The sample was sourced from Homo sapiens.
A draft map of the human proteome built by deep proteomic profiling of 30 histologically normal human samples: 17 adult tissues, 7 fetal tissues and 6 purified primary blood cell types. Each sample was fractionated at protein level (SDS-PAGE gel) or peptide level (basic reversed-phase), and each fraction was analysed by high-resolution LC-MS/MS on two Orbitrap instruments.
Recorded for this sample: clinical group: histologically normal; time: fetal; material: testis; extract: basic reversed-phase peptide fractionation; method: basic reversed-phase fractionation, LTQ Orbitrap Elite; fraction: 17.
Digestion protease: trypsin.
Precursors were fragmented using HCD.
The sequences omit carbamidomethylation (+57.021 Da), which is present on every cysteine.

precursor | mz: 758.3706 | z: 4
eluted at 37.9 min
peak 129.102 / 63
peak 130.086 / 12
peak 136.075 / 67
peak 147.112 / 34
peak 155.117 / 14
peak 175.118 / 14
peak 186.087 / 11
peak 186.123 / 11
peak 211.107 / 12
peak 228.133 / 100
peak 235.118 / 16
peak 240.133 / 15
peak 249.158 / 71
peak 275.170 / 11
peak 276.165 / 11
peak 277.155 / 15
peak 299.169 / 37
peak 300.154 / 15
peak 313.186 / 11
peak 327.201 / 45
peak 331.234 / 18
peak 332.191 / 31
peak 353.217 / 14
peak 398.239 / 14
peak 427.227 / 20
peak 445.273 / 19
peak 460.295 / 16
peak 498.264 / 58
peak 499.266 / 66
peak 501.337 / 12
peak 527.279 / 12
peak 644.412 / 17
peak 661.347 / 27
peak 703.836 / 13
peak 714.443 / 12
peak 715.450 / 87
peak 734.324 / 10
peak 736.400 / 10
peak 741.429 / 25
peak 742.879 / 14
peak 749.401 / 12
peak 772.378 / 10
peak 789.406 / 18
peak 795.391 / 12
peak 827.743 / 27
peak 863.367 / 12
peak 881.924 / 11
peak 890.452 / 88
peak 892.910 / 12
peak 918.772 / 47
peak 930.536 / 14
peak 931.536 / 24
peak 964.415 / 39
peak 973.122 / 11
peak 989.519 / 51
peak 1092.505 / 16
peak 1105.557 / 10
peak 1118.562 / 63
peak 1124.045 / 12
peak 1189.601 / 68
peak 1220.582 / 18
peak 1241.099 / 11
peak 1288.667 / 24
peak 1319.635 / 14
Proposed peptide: LYSGEPHAQATLLQDSVQKTEEESGGGAK
Reliability: 99%
PTMs: none
Chemical formula: C128H204N36O49
Calculated monoisotopic mass: 3029.4578 Da
Bond coverage: 16 of 28
Protein's organism: Homo sapiens
Observed mass: 3029.453 Da
Order taken from the database: S3-E5, A8-L12, L13-D15, E22-G25, G27-A28
Fragment ions: y1 at 147.11 | y3 at 275.17 | y4 at 332.19 | y8 at 734.32 | y9 at 863.37 | y10 at 964.42 | y11 at 1092.51 | y12 at 1220.58 | y13 at 1319.64 | y14++ at 703.84 | y17++ at 881.92 | y22++ at 1124.05 | y23+++ at 795.39 | y24++ at 1241.10 | y24+++ at 827.74 | y27+++ at 918.77 | y28+++ at 973.12 | b2 at 277.16 | y1-H2O at 129.10 | y1-NH3 at 130.09 | a2 at 249.16 | internal GGA at 186.09 | immonium Y at 136.08